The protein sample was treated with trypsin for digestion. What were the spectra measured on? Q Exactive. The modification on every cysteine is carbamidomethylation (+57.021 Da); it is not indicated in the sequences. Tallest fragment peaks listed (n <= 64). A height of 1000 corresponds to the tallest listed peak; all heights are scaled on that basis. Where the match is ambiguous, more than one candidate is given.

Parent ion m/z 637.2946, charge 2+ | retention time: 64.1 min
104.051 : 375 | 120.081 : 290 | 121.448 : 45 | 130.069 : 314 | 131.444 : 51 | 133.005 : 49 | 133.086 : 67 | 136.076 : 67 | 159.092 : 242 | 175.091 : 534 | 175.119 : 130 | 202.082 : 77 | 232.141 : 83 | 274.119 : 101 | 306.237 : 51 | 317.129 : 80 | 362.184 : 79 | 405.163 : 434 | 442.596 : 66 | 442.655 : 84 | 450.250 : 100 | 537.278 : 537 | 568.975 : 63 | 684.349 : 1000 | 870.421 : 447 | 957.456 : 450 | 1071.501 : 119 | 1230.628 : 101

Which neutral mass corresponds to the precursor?
M = (m/z − 1.00728) × 2 = 1272.575 Da.

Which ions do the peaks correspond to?
175.119: y1; 232.141: y2; 450.250: y4; 537.278: y5; 684.349: y6; 870.421: y7; 957.456: y8; 1071.501: y9; 317.129: b3; 362.184: y3-17; 175.091: a2; 202.082: internal NS; 274.119: internal SW; 104.051: imm M; 120.081: imm F; 159.092: imm W

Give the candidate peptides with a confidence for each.
MANSWFSAFGR, probability 99%

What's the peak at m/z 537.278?
m/z 537.278 is assigned as y5, that is, the last 5 residues (SAFGR), charge 1+.

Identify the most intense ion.
Peak m/z 684.349 -> y6: the last 6 residues (FSAFGR), charge 1+.

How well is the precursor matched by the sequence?
The calculated value is m/z 637.2928, and the resulting error is +2.9 ppm.